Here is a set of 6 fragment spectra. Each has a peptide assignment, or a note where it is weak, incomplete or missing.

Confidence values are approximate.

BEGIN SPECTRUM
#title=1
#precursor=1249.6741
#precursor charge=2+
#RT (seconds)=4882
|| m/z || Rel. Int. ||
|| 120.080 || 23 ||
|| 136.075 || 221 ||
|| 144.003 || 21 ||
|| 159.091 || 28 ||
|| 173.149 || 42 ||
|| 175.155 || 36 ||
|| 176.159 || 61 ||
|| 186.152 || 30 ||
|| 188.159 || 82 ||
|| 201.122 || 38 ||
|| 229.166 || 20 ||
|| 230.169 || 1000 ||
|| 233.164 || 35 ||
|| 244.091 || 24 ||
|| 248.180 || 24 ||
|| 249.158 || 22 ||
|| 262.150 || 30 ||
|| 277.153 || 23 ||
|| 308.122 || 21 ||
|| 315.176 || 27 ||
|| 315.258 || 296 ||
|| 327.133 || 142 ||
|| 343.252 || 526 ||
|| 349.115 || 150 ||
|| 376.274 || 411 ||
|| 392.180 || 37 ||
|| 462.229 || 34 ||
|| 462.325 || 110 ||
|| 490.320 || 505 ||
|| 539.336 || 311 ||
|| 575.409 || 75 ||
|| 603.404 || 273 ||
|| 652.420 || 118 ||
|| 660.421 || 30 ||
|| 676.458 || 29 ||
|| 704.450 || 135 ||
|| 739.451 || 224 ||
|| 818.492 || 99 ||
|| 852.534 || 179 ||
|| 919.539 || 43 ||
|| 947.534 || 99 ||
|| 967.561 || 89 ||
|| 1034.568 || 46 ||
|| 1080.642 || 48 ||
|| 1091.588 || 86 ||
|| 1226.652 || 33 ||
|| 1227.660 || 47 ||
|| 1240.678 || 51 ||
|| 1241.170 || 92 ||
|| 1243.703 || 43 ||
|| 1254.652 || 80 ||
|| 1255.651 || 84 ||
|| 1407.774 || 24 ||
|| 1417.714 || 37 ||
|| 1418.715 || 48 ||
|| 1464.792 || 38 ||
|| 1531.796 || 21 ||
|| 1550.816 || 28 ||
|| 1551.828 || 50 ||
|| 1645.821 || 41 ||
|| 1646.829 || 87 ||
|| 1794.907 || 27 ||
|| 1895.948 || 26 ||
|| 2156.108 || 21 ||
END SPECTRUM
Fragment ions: 376.274 -> y(1); 539.336 -> y(2); 652.420 -> y(3); 739.451 -> y(4); 852.534 -> y(5); 967.561 -> y(6); 1080.642 -> y(7); 1243.703 -> y(8); 1550.816 -> y(11); 343.252 -> b(1); 490.320 -> b(2); 603.404 -> b(3); 704.450 -> b(4); 818.492 -> b(5); 947.534 -> b(6); 1034.568 -> b(7); 1091.588 -> b(8); 1254.652 -> b(9); 1417.714 -> b(10); 1645.821 -> b(12); 315.258 -> a(1); 462.325 -> a(2); 575.409 -> a(3); 676.458 -> a(4); 919.539 -> a(6); 1226.652 -> a(9); 201.122 -> int. IS; 244.091 -> int. NE; 249.158 -> int. YL-CO; 277.153 -> int. YL; 308.122 -> int. SGY; 327.133 -> int. YY; 392.180 -> int. YLD; 120.080 -> imm(F); 136.075 -> imm(Y); 230.169 -> intact tag; 1227.660 -> a(9) isotope; 1255.651 -> b(9) isotope; 1418.715 -> b(10) isotope; 1551.828 -> y(11) isotope; 1646.829 -> b(12) isotope
Peptide: (+229.16)-LFLTNESGYYLDISLYK(+229.16) isolated at M+1 (0.35)

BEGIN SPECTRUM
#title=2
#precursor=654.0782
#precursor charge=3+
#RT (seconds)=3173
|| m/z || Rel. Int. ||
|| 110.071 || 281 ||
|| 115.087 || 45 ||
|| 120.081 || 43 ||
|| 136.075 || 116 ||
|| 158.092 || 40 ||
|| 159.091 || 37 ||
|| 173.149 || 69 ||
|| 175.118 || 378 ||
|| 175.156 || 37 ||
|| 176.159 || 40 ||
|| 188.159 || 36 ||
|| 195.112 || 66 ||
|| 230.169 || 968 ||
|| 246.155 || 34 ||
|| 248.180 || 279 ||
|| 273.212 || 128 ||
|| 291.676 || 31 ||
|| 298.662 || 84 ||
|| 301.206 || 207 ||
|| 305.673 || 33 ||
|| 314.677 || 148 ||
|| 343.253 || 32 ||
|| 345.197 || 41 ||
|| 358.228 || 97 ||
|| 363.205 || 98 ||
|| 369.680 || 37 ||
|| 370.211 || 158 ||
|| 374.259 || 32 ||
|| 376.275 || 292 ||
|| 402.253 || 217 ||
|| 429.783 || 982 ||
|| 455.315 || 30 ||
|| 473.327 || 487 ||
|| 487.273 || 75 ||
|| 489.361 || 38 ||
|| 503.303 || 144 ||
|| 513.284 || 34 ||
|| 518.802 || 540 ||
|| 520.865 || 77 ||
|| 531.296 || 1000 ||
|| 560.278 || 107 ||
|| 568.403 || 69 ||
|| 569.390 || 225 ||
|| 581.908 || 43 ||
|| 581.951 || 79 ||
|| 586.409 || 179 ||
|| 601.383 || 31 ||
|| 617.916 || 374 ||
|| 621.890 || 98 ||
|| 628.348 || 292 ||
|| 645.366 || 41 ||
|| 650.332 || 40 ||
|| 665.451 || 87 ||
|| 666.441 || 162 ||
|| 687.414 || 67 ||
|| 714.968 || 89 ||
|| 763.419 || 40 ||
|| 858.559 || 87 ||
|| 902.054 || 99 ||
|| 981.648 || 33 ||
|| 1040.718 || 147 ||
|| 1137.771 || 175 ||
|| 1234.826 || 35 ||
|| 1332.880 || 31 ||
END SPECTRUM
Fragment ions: 376.275 -> y(1); 473.327 -> y(2); 586.409 -> y(3); 1040.718 -> y(5); 520.865 -> y(5)++; 1137.771 -> y(6); 569.390 -> y(6)++; 1234.826 -> y(7); 617.916 -> y(7)++; 666.441 -> y(8)++; 714.968 -> y(9)++; 301.206 -> b(1); 402.253 -> b(2); 531.296 -> b(3); 628.348 -> b(4); 687.414 -> b(9)++; 455.315 -> y(2)-H2O; 568.403 -> y(3)-H2O; 513.284 -> b(3)-H2O; 273.212 -> a(1); 374.259 -> a(2); 503.303 -> a(3); 195.112 -> int. PP; 665.451 -> int. PPK(+229.16)I; 230.169 -> intact tag
Peptide: (+229.16)-ATEPPPPPK(+229.16)IPK(+229.16) isolated at M+1 (0.99)
Molecular formula: C84[13C]12H158N17[15N]3O22; Calculated monoisotopic mass: 1958.2173 Da; Bonds covered: 10 of 11; Species: Mus musculus

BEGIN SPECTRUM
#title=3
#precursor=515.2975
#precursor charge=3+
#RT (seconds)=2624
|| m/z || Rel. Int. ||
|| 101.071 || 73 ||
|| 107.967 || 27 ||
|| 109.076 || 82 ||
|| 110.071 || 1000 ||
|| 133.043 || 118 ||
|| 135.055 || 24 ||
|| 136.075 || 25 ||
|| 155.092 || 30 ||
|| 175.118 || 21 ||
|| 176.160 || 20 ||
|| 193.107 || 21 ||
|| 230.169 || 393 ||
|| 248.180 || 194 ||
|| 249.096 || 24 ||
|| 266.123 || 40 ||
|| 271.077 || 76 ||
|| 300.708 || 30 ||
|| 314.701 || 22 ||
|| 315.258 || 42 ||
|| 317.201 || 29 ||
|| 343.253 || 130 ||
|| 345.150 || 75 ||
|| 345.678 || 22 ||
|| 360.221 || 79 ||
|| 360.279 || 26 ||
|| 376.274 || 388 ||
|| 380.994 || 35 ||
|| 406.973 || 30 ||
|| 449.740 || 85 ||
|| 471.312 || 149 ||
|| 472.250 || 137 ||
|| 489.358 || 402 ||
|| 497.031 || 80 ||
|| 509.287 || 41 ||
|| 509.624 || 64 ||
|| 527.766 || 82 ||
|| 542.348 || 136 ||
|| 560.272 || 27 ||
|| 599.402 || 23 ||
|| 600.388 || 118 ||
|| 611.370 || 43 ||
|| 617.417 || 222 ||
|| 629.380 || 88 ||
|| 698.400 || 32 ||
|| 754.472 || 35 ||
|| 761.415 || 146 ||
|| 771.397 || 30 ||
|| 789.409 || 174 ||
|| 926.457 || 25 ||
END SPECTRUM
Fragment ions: 376.274 -> y(1); 489.358 -> y(2); 617.417 -> y(3); 754.472 -> y(4); 343.253 -> b(1); 471.312 -> b(2); 542.348 -> b(3); 629.380 -> b(4); 789.409 -> b(5); 527.766 -> b(7)++; 599.402 -> y(3)-H2O; 600.388 -> y(3)-NH3; 611.370 -> b(4)-H2O; 771.397 -> b(5)-H2O; 315.258 -> a(1); 761.415 -> a(5); 509.287 -> p-NH3+++; 266.123 -> int. HQ; 101.071 -> imm(Q); 110.071 -> imm(H); 133.043 -> imm(C(cam)); 230.169 -> intact tag; 509.624 -> p-NH3+++ isotope
Peptide: (+229.16)-LQASC(+57.02)HQLK(+229.16) isolated at M+1 (0.99)
Molecular formula: C61[13C]8H117N17[15N]2O18S; Calculated monoisotopic mass: 1541.8754 Da; Bonds covered: 8 of 8; Species: Mus musculus

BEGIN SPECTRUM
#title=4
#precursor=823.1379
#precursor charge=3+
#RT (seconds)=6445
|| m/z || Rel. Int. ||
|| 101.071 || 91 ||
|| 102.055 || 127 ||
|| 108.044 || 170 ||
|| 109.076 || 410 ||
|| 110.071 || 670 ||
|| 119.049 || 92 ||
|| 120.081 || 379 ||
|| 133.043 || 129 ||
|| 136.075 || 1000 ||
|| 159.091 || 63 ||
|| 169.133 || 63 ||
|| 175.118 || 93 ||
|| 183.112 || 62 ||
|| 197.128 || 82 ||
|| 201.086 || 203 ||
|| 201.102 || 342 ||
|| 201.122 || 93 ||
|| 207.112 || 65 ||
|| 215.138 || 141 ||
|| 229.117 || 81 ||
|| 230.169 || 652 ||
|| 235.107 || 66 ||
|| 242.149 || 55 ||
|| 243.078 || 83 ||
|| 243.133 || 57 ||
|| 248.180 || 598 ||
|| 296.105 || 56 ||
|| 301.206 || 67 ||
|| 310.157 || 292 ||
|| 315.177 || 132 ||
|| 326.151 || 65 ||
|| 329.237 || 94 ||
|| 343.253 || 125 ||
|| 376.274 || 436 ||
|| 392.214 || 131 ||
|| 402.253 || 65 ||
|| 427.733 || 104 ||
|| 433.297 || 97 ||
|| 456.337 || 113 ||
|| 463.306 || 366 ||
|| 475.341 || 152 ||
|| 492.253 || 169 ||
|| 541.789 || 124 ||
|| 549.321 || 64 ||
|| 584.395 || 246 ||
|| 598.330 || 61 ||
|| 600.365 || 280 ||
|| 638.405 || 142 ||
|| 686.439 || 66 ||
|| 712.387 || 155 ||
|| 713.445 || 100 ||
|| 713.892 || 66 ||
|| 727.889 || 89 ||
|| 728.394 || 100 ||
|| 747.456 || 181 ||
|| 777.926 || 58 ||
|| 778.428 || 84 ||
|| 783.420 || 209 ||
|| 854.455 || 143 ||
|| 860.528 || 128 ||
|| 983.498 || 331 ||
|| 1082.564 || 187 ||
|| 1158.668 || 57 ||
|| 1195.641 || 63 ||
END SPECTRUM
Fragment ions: 376.274 -> y(1); 463.306 -> y(2); 600.365 -> y(3); 713.445 -> y(4); 1158.668 -> y(8); 301.206 -> b(1); 402.253 -> b(2); 549.321 -> b(3); 712.387 -> b(4); 783.420 -> b(5); 854.455 -> b(6); 983.498 -> b(7); 1082.564 -> b(8); 1195.641 -> b(9); 201.086 -> int. AE; 201.122 -> int. EV-CO; 207.112 -> int. YA-CO; 229.117 -> int. EV; 235.107 -> int. YA; 242.149 -> int. LQ; 101.071 -> imm(Q); 102.055 -> imm(E); 110.071 -> imm(H); 120.081 -> imm(F); 136.075 -> imm(Y); 230.169 -> intact tag
Peptide: (+229.16)-ATFYAAEVILGLQFLHSK(+229.16) isolated at M+1 (0.98)
Molecular formula: C112[13C]8H186N24[15N]2O29; Calculated monoisotopic mass: 2465.4088 Da; Bonds covered: 14 of 17; Species: Mus musculus

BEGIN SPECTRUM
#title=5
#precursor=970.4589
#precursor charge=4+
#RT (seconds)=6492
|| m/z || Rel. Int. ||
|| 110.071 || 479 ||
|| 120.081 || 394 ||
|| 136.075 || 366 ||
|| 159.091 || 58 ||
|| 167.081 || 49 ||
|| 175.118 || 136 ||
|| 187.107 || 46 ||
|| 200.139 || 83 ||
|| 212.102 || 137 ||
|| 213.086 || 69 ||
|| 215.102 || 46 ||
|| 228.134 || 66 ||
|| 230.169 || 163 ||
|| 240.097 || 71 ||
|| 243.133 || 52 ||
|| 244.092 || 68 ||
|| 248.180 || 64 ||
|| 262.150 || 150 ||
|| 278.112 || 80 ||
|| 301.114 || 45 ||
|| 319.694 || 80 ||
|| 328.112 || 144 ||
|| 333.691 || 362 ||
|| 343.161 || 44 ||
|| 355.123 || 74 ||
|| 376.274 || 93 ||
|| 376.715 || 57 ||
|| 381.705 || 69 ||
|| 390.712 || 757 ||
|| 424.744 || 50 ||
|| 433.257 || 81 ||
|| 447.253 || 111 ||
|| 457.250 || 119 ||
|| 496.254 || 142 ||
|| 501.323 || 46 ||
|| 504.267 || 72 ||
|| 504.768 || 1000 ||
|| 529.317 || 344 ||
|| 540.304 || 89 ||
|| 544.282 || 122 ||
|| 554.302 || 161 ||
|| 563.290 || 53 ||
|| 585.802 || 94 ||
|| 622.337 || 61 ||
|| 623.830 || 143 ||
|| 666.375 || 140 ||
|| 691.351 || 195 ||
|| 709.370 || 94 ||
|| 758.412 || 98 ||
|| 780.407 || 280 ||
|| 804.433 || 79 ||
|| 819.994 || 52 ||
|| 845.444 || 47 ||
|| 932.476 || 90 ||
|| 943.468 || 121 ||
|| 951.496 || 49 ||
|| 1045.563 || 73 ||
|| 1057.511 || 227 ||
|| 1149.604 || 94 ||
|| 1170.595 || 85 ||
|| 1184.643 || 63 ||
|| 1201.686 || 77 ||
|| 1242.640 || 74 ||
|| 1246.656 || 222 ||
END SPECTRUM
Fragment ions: 175.118 -> y(1); 457.250 -> y(4); 544.282 -> y(5); 691.351 -> y(6); 804.433 -> y(7); 951.496 -> y(8); 1149.604 -> y(10); 1246.656 -> y(11); 623.830 -> y(11)++; 622.337 -> b(4); 709.370 -> b(5); 780.407 -> b(6); 943.468 -> b(7); 1057.511 -> b(8); 1170.595 -> b(9); 328.112 -> int. PDD; 120.081 -> imm(F); 136.075 -> imm(Y); 230.169 -> intact tag
Peptide: (+229.16)-ASSFSAYNIAEQDFSYFFPDDPPTFIFSPANR isolated at M+1 (0.90)
Molecular formula: C179[13C]4H250N39[15N]O54; Calculated monoisotopic mass: 3876.8151 Da; Bonds covered: 14 of 31; Species: Mus musculus

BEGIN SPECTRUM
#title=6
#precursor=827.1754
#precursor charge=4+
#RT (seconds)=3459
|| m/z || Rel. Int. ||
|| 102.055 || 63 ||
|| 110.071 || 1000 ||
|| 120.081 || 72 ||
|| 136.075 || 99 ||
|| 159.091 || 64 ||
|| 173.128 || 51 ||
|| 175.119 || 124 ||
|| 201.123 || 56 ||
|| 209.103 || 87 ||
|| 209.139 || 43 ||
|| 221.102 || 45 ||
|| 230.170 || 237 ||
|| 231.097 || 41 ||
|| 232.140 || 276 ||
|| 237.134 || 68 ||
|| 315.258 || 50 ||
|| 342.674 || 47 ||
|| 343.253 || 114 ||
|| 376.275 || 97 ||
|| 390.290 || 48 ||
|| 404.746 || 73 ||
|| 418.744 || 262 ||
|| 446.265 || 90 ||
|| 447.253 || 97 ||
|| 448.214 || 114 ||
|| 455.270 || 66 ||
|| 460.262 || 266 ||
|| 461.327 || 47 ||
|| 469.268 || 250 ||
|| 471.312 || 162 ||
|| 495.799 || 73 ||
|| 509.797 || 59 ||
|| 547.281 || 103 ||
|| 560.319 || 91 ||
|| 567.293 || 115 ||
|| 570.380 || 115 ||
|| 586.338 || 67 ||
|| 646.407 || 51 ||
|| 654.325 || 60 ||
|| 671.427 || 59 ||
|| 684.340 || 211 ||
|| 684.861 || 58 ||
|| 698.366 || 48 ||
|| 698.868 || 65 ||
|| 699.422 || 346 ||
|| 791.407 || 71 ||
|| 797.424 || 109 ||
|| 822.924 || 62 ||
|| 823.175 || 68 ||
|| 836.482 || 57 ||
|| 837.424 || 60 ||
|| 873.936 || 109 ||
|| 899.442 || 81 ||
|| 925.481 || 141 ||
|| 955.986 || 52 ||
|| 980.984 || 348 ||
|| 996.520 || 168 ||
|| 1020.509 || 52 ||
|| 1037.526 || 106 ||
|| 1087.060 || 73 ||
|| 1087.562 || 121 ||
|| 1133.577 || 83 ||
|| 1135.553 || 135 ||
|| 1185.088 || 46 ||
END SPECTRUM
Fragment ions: 175.119 -> y(1); 232.140 -> y(2); 448.214 -> y(4); 547.281 -> y(5); 684.340 -> y(6); 342.674 -> y(6)++; 797.424 -> y(7); 925.481 -> y(8); 996.520 -> y(9); 1133.577 -> y(10); 567.293 -> y(10)++; 899.442 -> y(16)++; 955.986 -> y(17)++; 1020.509 -> y(18)++; 1135.553 -> y(20)++; 1185.088 -> y(21)++; 343.253 -> b(1); 471.312 -> b(2); 570.380 -> b(3); 699.422 -> b(4); 836.482 -> b(5); 418.744 -> b(5)++; 469.268 -> b(6)++; 698.366 -> b(10)++; 873.936 -> b(13)++; 980.984 -> b(15)++; 1037.526 -> b(16)++; 1087.060 -> b(17)++; 460.262 -> b(6)-H2O++; 509.797 -> b(7)-H2O++; 560.319 -> b(8)-H2O++; 315.258 -> a(1); 671.427 -> a(4); 822.924 -> p-NH3++++; 173.128 -> int. TV-CO; 201.123 -> int. TV; 209.103 -> int. HA; 209.139 -> int. VH-CO; 231.097 -> int. TE; 237.134 -> int. VH; 102.055 -> imm(E); 110.071 -> imm(H); 230.170 -> intact tag; 698.868 -> b(10)++ isotope; 823.175 -> p-NH3++++ isotope; 1087.562 -> b(17)++ isotope
Peptide: (+229.16)-LQVEHTVTEEITDVDLVHAQIHVSEGR plus a sodium ion in place of a proton (+21.982 Da), site not determined (0.90)

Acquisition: Derived from Mus musculus. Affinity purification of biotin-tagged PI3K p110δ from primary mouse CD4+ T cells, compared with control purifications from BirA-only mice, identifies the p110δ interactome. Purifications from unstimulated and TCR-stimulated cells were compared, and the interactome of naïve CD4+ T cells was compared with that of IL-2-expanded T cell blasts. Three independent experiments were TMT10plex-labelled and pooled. Streptavidin pull-down of p110δ-AviTag or control from lysates; in-gel trypsin digestion; TMT10plex labelling; high-pH reversed-phase fractionation; nLC-MS/MS on Q Exactive Plus with HCD. Sample details: material: CD4+ T cell blasts; extract: streptavidin affinity purification; mixed: p110δ-AviTag vs control pull-down, unstimulated vs TCR-stimulated. Digested with trypsin. Recorded with HCD fragmentation (instrument: Q Exactive Plus).